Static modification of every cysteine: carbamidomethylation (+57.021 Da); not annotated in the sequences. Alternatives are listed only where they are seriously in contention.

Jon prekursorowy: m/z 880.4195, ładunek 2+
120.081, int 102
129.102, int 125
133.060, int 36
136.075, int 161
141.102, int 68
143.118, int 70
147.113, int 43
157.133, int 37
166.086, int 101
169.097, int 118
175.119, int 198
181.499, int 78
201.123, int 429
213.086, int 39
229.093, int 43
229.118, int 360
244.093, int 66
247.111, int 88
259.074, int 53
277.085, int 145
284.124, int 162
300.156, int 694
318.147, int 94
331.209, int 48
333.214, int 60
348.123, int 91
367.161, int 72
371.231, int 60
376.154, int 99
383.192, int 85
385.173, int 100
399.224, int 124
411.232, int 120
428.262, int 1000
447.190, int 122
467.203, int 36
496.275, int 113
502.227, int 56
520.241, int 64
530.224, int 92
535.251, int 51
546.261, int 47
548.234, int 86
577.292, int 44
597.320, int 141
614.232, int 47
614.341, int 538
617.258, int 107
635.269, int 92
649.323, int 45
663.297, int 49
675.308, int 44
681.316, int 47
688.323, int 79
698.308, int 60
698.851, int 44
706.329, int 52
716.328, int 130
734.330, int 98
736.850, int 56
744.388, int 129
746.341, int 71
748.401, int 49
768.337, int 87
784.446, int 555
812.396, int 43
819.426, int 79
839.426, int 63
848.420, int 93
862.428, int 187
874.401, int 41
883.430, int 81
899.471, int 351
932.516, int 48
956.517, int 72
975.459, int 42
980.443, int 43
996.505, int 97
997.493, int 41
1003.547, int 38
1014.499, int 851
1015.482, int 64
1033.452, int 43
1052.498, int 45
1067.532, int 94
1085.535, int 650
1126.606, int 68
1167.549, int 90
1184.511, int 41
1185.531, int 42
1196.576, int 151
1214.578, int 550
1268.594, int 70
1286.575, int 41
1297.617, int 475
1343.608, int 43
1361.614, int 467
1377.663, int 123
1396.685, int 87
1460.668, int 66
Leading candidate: DLAVM(ox)EAN(deam)DGIWPGVR
Chance of being right: 99%
Runners-up: nothing close
PTMs: oxidation on M5 and deamidation on N8 | Bond coverage: 12 of 15 | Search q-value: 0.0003 | From protein: GYF domain-containing protein (KIW84_076767, A0A9D4VXE0) | Species: Pisum sativum | Residues whose order the peaks leave open: D1-L2, G10-I11, G14-V15
Matched peaks: 175.119 y1; 201.123 a2; 229.118 b2; 247.111 internal VM(ox); 259.074 internal M(ox)E-18; 277.085 internal M(ox)E; 300.156 b3; 318.147 internal AVM(ox); 331.209 y3; 348.123 internal M(ox)EA; 371.231 a4; 376.154 internal VM(ox)E; 399.224 b4; 411.232 y4-17; 428.262 y4; 447.190 internal AVM(ox)E; 546.261 b5; 597.320 y5-17; 614.341 y5; 675.308 b6; 681.316 y12^2; 746.341 b7; 784.446 y7; 848.420 precursor-64^2; 899.471 y8; 1014.499 y9; 1067.532 y10-18; 1085.535 y10; 1196.576 y11-18; 1214.578 y11; 1297.617 y12-64; 1343.608 y12-18; 1361.614 y12; 1396.685 y13-64

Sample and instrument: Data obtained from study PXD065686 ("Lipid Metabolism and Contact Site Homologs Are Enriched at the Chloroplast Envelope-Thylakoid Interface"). Organism: Lathyrus oleraceus. Sample details: material: chloroplast membrane fraction; extract: sucrose gradient membrane fraction, in-gel tryptic digest. The proteins had been digested by trypsin. The peptides were measured on Orbitrap Eclipse.